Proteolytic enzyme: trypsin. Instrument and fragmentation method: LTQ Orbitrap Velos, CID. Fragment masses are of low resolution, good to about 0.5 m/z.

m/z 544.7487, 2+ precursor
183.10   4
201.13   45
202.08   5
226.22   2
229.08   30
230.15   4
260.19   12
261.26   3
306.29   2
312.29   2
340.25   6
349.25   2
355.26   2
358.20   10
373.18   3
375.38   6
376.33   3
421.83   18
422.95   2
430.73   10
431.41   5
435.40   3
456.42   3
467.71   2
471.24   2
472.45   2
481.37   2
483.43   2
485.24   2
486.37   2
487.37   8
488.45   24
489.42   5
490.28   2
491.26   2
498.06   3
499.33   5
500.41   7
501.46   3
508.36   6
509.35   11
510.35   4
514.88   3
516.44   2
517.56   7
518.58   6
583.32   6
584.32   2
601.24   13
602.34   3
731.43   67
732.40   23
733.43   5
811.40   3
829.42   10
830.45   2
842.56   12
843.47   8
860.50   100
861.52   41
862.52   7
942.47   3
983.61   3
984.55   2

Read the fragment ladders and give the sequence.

Precursor m/z = 544.7487, charge = 2+, neutral mass = 1087.483 Da.

Stepping through the y ions from the C-terminus, beginning from water plus a proton (19.018):
y2 260.19: +241.17 = a gap (could be K/Q + L/I, in either order)
y3 375.38: +115.19 = D
y4 488.45: +113.07 = L/I
y? 731.43: +242.98 = a gap (could be D + K/Q, or E + N, or G + W, or R + S, in either order)
y? 860.50: +129.07 = E
Beyond the last y ion, up to the whole peptide (MH+): 227.99 = a gap (could be D + L/I, or E + V, or M + P, or N + N, in either order)

We read the b series from the N-terminus, starting from a proton (1.007):
b2 229.08: +228.07 = a gap (could be D + L/I, or E + V, or M + P, or N + N, in either order)
b3 358.20: +129.12 = E
b? 601.24: +243.04 = a gap (could be D + K/Q, or E + N, or G + W, or R + S, in either order)
b? 829.42: +228.18 = a gap (could be D + L/I, or E + V, or M + P, or N + N, in either order)
b? 942.47: +113.05 = L/I
(MH+ - H2O) less the final b ion: 128.01 = K/Q

What the steps support is [228.07]E[243.04]LDL(K/Q); they leave the rest open. L is written for L/I.

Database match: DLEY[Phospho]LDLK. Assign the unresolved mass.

228.07 Da is DL, whose residues add up to 228.111.
243.04 Da is Y[Phospho], whose residues add up to 243.030.
Whole peptide: calculated 1087.484 Da, measured 1087.483.

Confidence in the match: very high
Peak annotations: a2 (201.13), b2 (229.08), y2 (260.19), b3-H2O (340.25), b3 (358.20), y3 (375.38), y6-H2O²⁺ (421.83), y6²⁺ (430.73), y4 (488.45), y4 iso1 (489.42), b4-H2O (583.32), b4-H2O iso1 (584.32), b4 (601.24), b4 iso1 (602.34), y5 (731.43), y5 iso1 (732.40), b6-H2O (811.40), b6 (829.42), b6 iso1 (830.45), y6 (860.50), y6 iso1 (861.52), b7 (942.47)